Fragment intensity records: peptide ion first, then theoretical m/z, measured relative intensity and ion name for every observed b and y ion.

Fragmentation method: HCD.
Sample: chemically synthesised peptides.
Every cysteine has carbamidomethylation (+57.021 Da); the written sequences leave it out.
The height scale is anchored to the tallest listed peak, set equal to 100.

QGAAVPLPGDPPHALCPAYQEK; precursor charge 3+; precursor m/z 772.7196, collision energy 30
147.113 = 4 [y1+]
186.087 = 8 [b2+]
257.124 = 17 [b3+]
276.155 = 4 [y2+]
284.142 = 2 [y4++]
328.162 = 25 [b4+]
404.214 = 5 [y3+]
427.230 = 9 [b5+]
567.277 = 5 [y4+]
608.793 = 9 [y10++]
657.319 = 5 [y11++]
705.845 = 100 [y12++]
735.367 = 14 [y6+]
763.359 = 2 [y13++]
840.396 = 80 [y15++]
895.398 = 9 [y7+]
896.938 = 5 [y16++]
945.464 = 37 [y17++]
994.999 = 1 [y18++]
1008.482 = 9 [y8+]
1079.519 = 7 [y9+]
1216.578 = 6 [y10+]
1313.631 = 6 [y11+]
1410.683 = 25 [y12+]

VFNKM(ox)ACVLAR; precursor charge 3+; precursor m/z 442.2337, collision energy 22
175.119 = 2 [y1+]
246.156 = 4 [y2+]
247.144 = 12 [b2+]
359.240 = 12 [y3+]
434.196 = 3 [b7++]
458.309 = 10 [y4+]
482.757 = 11 [y8++]
539.778 = 100 [y9++]
540.272 = 53 [b9++]
613.313 = 69 [y10++]
618.339 = 4 [y5+]
689.376 = 4 [y6+]
707.354 = 1 [b6+]
836.412 = 4 [y7+]
867.385 = 1 [b7+]

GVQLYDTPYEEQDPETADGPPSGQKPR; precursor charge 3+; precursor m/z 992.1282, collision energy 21
157.097 = 10 [b2+]
272.172 = 2 [y2+]
285.156 = 67 [b3+]
398.240 = 40 [b4+]
433.746 = 2 [y8++]
462.257 = 11 [y9++]
519.770 = 2 [y10++]
555.289 = 1 [y11++]
561.303 = 27 [b5+]
605.812 = 1 [y12++]
676.330 = 10 [b6+]
718.860 = 14 [y14++]
776.374 = 3 [y15++]
777.378 = 26 [b7+]
840.403 = 2 [y16++]
904.924 = 5 [y17++]
923.506 = 12 [y9+]
969.445 = 4 [y18++]
1038.533 = 1 [y10+]
1050.977 = 2 [y19++]
1099.503 = 100 [y20++]
1150.027 = 42 [y21++]
1207.541 = 83 [y22++]
1289.072 = 85 [y23++]
1345.615 = 39 [y24++]
1409.644 = 2 [y25++]
1436.713 = 9 [y14+]
1538.665 = 2 [b13+]

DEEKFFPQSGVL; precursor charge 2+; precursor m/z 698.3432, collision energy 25
132.102 = 8 [y1+]
231.170 = 13 [y2+]
245.077 = 13 [b2+]
288.192 = 3 [y3+]
374.119 = 8 [b3+]
375.224 = 7 [y4+]
447.206 = 2 [b7++]
502.214 = 8 [b4+]
503.282 = 3 [y5+]
511.235 = 23 [b8++]
554.751 = 8 [b9++]
583.262 = 24 [b10++]
600.335 = 96 [y6+]
632.796 = 20 [b11++]
649.283 = 23 [b5+]
747.404 = 14 [y7+]
796.351 = 100 [b6+]
893.404 = 6 [b7+]
1021.463 = 23 [b8+]
1108.495 = 10 [b9+]
1151.609 = 5 [y10+]
1165.516 = 65 [b10+]
1264.584 = 9 [b11+]

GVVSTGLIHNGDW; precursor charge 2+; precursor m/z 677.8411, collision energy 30
157.097 = 76 [b2+]
205.097 = 48 [y1+]
256.166 = 59 [b3+]
320.124 = 11 [y2+]
343.198 = 14 [b4+]
377.146 = 2 [y3+]
491.188 = 5 [y4+]
501.267 = 3 [b6+]
506.746 = 6 [y9++]
550.262 = 4 [y10++]
599.796 = 5 [y11++]
614.351 = 2 [b7+]
628.247 = 85 [y5+]
649.330 = 3 [y12++]
741.331 = 33 [y6+]
854.416 = 15 [y7+]
864.494 = 4 [b9+]
911.437 = 66 [y8+]
978.537 = 2 [b10+]
1012.485 = 50 [y9+]
1035.558 = 2 [b11+]
1099.517 = 100 [y10+]
1150.585 = 13 [b12+]
1198.585 = 23 [y11+]

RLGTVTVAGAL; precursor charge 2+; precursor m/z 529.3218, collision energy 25
132.102 = 38 [y1+]
203.139 = 23 [y2+]
260.160 = 14 [y3+]
314.692 = 2 [b6++]
331.198 = 15 [y4+]
364.227 = 12 [b7++]
399.745 = 44 [b8++]
428.262 = 81 [b4+]
430.266 = 2 [y5+]
463.775 = 19 [b10++]
527.330 = 8 [b5+]
531.314 = 2 [y6+]
628.378 = 15 [b6+]
727.446 = 47 [b7+]
798.483 = 51 [b8+]
855.505 = 100 [b9+]
926.542 = 58 [b10+]

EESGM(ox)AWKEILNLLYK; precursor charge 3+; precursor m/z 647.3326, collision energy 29
147.113 = 17 [y1+]
259.092 = 18 [b2+]
310.176 = 47 [y2+]
382.239 = 7 [y6++]
423.260 = 20 [y3+]
438.781 = 3 [y7++]
536.344 = 16 [y4+]
567.350 = 37 [y9++]
650.387 = 60 [y5+]
660.390 = 19 [y10++]
695.908 = 36 [y11++]
759.369 = 1 [b13++]
763.471 = 96 [y6+]
769.426 = 15 [y12++]
797.937 = 37 [y13++]
841.453 = 100 [y14++]
876.555 = 24 [y7+]
905.974 = 8 [y15++]
1005.598 = 27 [y8+]
1064.435 = 2 [b9+]
1133.693 = 7 [y9+]
1319.772 = 1 [y10+]

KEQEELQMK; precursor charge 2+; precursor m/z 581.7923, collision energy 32
147.113 = 95 [y1+]
258.145 = 19 [b2+]
278.153 = 100 [y2+]
379.190 = 7 [b6++]
386.203 = 14 [b3+]
406.212 = 29 [y3+]
443.219 = 5 [b7++]
508.740 = 2 [b8++]
515.246 = 10 [b4+]
519.296 = 24 [y4+]
644.289 = 40 [b5+]
648.339 = 21 [y5+]
757.373 = 55 [b6+]
777.381 = 21 [y6+]
885.431 = 62 [b7+]
905.440 = 38 [y7+]
1016.472 = 31 [b8+]
1034.482 = 67 [y8+]